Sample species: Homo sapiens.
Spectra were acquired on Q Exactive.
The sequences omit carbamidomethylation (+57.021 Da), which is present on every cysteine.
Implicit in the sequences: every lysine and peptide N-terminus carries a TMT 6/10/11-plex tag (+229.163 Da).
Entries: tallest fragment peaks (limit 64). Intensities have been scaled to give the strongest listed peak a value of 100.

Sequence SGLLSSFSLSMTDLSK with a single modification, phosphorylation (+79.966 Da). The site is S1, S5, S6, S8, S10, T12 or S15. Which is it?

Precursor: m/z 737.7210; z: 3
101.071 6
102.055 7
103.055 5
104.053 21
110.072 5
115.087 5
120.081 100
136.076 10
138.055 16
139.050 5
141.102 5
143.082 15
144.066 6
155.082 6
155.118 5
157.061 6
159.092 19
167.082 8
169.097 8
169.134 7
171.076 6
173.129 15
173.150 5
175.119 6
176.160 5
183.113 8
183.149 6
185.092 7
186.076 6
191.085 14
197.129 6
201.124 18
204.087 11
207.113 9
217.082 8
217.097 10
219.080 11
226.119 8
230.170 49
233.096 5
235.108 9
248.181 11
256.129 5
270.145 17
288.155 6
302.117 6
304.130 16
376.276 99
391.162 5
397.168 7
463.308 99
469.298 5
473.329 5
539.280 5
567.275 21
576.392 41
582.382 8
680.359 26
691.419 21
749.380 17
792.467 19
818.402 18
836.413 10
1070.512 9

It sits on S1: S(+79.97)GLLSSFSLSMTDLSK. The signal assigned to b1 at 397.168, b3 at 567.275 and b4 at 680.359 is compatible with S1 and not with S5. Take b1 at 397.168, b3 at 567.275 and b4 at 680.359: this evidence fits S1 and not S6. The signal assigned to b1 at 397.168, b3 at 567.275 and b4 at 680.359 is compatible with S1 and not with S8.

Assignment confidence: probable
Explained peaks: [(120.081, "immonium F"), (463.308, "y2"), (376.276, "y1"), (230.170, "intact tag"), (576.392, "y3"), (680.359, "b4"), (104.053, "immonium M"), (567.275, "b3"), (691.419, "y4"), (792.467, "y5"), (201.124, "int LS"), (749.380, "b5-H2O"), (270.145, "int LSS-H2O"), (173.129, "int LS-CO"), (191.085, "int SM-CO"), (219.080, "int SM"), (217.097, "int SF-H2O"), (836.413, "b6-H2O"), (235.108, "int SF"), (1070.512, "b8-H2O"), (207.113, "int SF-CO"), (582.382, "b4-H3PO4"), (183.113, "int LS-H2O"), (217.082, "int TD"), (397.168, "b1"), (288.155, "int LSS"), (233.096, "int MT"), (469.298, "b3-H3PO4"), (539.280, "a3")]